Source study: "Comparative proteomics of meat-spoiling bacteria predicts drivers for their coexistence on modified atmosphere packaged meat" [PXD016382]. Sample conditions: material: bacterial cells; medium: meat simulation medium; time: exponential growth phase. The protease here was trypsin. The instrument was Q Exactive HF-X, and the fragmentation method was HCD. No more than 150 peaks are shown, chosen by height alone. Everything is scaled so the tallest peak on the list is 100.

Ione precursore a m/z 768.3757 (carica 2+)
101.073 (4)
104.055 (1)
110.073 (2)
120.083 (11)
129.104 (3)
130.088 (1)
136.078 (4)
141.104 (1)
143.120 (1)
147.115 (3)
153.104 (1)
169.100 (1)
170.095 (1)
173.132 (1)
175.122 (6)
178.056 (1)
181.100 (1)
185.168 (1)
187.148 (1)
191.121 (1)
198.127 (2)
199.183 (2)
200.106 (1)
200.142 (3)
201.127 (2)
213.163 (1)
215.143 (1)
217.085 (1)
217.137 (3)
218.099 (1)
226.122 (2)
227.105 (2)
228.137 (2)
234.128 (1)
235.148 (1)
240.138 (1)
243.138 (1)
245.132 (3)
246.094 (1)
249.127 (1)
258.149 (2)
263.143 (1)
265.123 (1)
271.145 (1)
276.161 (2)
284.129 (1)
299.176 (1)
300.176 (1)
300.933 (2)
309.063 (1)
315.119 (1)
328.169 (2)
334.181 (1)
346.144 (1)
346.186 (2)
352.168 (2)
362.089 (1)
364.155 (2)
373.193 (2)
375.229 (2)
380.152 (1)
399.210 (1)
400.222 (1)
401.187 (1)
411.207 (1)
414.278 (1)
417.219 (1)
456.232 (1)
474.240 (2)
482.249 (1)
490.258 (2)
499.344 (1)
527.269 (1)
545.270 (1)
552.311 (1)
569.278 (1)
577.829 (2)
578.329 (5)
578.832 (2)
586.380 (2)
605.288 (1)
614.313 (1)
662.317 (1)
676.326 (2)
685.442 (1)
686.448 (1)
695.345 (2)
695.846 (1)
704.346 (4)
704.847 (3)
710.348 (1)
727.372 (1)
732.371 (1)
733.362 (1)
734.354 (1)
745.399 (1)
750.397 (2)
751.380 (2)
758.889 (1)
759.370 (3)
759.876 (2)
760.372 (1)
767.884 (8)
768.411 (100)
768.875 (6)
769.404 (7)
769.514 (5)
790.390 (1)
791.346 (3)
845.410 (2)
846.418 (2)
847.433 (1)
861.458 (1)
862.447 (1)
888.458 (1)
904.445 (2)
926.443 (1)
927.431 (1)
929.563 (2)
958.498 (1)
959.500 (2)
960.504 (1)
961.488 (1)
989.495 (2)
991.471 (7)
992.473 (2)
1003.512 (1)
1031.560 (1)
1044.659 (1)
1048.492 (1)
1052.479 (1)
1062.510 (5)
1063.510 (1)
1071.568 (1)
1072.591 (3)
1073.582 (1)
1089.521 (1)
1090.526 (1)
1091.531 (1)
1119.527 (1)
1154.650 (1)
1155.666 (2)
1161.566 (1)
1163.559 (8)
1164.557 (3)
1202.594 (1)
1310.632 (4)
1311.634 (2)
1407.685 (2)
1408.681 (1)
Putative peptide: (+57.02)-APFTASIDADDVEK (85%)
PTMs: carbamidomethylation on the N-terminus
Chemical formula: C66H102N16O26
Error: +14.1 ppm
Intensity explained: 27%
Cleavages seen: 13 of 13
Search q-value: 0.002
Protein's organism: Brochothrix thermosphacta
Observed mass: 1534.737 Da
Residues the ladder does not order: none
Matched peaks: 147.115 y(1), 276.161 y(2), 375.229 y(3), 490.258 y(4), 605.288 y(5), 676.326 y(6), 791.346 y(7), 904.445 y(8), 991.471 y(9), 1062.510 y(10), 1163.559 y(11), 1310.632 y(12), 1407.685 y(13), 704.346 y(13) 2+, 226.122 b(2), 373.193 b(3), 474.240 b(4), 745.399 b(7), 129.104 y(1)-H2O, 130.088 y(1)-NH3, 258.149 y(2)-H2O, 695.345 y(13)-H2O 2+, 456.232 b(4)-H2O, 527.269 b(5)-H2O, 101.073 a(1), 198.127 a(2), 759.370 p-H2O 2+, 417.219 internal PFTA, 120.083 imm F, 695.846 y(13)-H2O 2+ isotope, 704.847 y(13) 2+ isotope, 759.876 p-H2O 2+ isotope, 760.372 p-H2O 2+ 2nd isotope, 992.473 y(9) isotope, 1063.510 y(10) isotope, 1164.557 y(11) isotope, 1311.634 y(12) isotope, 1408.681 y(13) isotope